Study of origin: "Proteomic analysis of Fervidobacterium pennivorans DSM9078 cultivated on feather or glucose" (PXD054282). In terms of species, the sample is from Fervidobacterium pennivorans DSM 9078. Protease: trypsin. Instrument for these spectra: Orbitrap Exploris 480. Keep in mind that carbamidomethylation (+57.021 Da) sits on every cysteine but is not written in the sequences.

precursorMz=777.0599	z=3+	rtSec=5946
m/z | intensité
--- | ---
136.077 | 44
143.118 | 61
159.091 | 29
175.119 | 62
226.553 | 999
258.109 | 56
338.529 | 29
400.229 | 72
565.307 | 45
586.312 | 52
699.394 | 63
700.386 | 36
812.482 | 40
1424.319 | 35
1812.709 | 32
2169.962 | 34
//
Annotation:
159.091  imm W
175.119  y(1)+
258.109  b(3)+
400.229  y(3)+
586.312  y(4)+
699.394  y(5)+
812.482  y(6)+
Putative peptide: AADLM[+15.9949]ELDPNIGNFLLWPQR (good)
PTMs: oxidation on M5; Formula: C105H161N27O31S; Calculated mass: 2328.1573 Da; Mass error: +0.3 ppm; Backbone bonds with an ion: 6 of 19; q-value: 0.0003; Organism: Fervidobacterium pennivorans